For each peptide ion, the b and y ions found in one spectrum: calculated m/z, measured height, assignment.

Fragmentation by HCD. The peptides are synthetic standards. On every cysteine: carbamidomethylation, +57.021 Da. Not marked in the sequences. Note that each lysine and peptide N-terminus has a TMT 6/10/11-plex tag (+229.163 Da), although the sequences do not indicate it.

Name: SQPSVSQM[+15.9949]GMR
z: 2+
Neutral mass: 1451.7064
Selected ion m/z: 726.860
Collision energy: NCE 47
Ion m/z	Int.	label
175.119	63	y1
317.202	100	b1
445.261	100	b2
542.314	4	b3
629.346	47	b4
728.414	25	b5
815.446	20	b6
943.505	13	b7
END

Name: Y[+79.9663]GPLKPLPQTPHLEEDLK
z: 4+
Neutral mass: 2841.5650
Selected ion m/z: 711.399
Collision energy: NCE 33
Ion m/z	Int.	label
376.276	58	y1
489.360	44	y2
549.312	100	b5++
556.811	14	y7++
604.387	25	y3
605.337	40	y8++
623.346	67	b12+++
654.380	73	b7++
661.041	41	b13+++
704.055	48	b14+++
733.429	46	y4
747.069	16	b15+++
766.936	23	b9++
768.417	29	y11++
785.411	30	b16+++
817.460	37	b10++
862.472	66	y5
873.485	23	y13++
934.515	13	b12++
975.556	35	y6
1112.615	11	y7
END

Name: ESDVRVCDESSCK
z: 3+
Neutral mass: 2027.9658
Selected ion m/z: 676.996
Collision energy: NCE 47
Ion m/z	Int.	label
359.213	22	b1
376.276	28	y1
408.724	4	b5++
446.245	15	b2
536.306	12	y2
561.272	100	b3
595.787	10	b8++
623.338	9	y3
660.340	11	b4
710.370	14	y4
734.858	14	y10++
839.413	10	y5
954.440	4	y6
1190.567	4	b8
END

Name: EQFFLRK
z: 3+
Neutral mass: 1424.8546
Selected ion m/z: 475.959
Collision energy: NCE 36
Ion m/z	Int.	label
266.692	9	y2++
323.234	8	y3++
359.213	31	b1
376.276	74	y1
396.768	6	y4++
470.303	11	y5++
487.271	100	b2
525.800	18	b6++
532.377	3	y2
534.332	47	y6++
645.461	2	y3
781.408	49	b4
894.492	15	b5
939.598	2	y5
END

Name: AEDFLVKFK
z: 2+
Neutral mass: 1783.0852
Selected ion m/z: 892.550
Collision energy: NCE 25
Ion m/z	Int.	label
301.207	10	b1
376.276	28	y1
430.250	18	b2
523.344	30	y2
545.277	100	b3
620.415	71	y6++
631.381	9	b7++
677.929	11	y7++
692.345	13	b4
704.916	13	b8++
742.450	9	y8++
805.429	24	b5
880.602	33	y3
904.498	35	b6
979.670	19	y4
1092.755	13	y5
1239.823	80	y6
1261.756	26	b7
1354.850	15	y7
1408.824	15	b8
1483.892	10	y8
END

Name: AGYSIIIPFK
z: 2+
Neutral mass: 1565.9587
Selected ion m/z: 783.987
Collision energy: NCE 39
Ion m/z	Int.	label
301.207	13	b1
358.229	13	b2
376.276	28	y1
521.292	15	b3
523.344	5	y2
608.324	31	b4
620.397	100	y3
721.408	40	b5
733.481	18	y4
834.492	43	b6
846.565	7	y5
947.576	24	b7
959.649	2	y6
1046.681	2	y7
END

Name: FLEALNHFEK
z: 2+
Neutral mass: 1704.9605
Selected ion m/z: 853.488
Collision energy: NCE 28
Ion m/z	Int.	label
376.276	90	y1
377.239	64	b1
490.323	55	b2
505.318	48	y2
601.332	5	b8++
608.830	6	y8++
619.365	100	b3
652.387	75	y3
665.372	16	y9++
665.853	24	b9++
690.402	65	b4
789.446	73	y4
803.486	73	b5
903.489	81	y5
917.529	69	b6
1016.573	37	y6
1054.588	36	b7
1087.610	51	y7
1201.657	22	b8
1216.652	35	y8
1329.736	29	y9
1330.699	47	b9
END

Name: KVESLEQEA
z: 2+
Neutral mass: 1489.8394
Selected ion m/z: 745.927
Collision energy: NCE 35
Ion m/z	Int.	label
219.098	2	y2
347.156	4	y3
451.789	37	b4++
508.331	33	b5++
572.853	100	b6++
587.428	11	b1
636.882	91	b7++
686.497	5	b2
701.403	47	b8++
815.539	9	b3
902.571	12	b4
1015.655	11	b5
1144.698	21	b6
1272.756	3	b7
END

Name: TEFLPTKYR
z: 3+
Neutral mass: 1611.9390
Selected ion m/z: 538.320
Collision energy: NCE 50
Ion m/z	Int.	label
175.119	35	y1
331.218	27	b1
338.182	7	y2
447.274	3	y5++
460.260	100	b2
607.329	40	b3
695.440	2	y3
720.413	15	b4
796.488	2	y4
893.541	14	y5
1006.625	2	y6
1153.693	2	y7
END

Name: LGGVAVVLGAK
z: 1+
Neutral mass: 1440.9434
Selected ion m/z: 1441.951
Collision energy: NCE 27
Ion m/z	Int.	label
343.254	3	b1
376.276	32	y1
447.313	13	y2
504.334	52	y3
556.366	10	b4
617.418	48	y4
627.403	22	b5
716.487	45	y5
726.471	54	b6
815.555	18	y6
825.540	82	b7
886.592	23	y7
938.624	100	b8
985.661	5	y8
995.645	34	b9
1042.682	8	y9
1066.682	65	b10
1099.704	37	y10
END

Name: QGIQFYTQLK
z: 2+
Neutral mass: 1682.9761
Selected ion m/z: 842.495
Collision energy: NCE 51
Ion m/z	Int.	label
358.229	80	b1
376.276	22	y1
415.250	100	b2
489.360	8	y2
528.334	37	b3
617.418	2	y3
656.393	32	b4
718.466	1	y4
803.461	5	b5
966.525	1	b6
END

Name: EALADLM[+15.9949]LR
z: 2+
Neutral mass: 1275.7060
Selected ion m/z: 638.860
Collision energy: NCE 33
Ion m/z	Int.	label
175.119	30	y1
288.203	6	y2
359.213	24	b1
430.250	13	b2
435.238	2	y3
543.334	16	b3
548.323	34	y4
614.371	11	b4
663.349	2	y5
729.398	100	b5
734.387	3	y6
842.482	18	b6
847.471	3	y7
918.508	4	y8
989.518	7	b7
1102.602	2	b8
END

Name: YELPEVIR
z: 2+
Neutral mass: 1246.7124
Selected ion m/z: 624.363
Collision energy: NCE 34
Ion m/z	Int.	label
175.119	100	y1
288.203	6	y2
387.271	50	y3
393.234	28	b1
522.276	57	b2
613.367	30	y5
635.360	77	b3
726.451	32	y6
732.413	4	b4
855.493	19	y7
861.456	67	b5
960.524	35	b6
1073.608	17	b7
END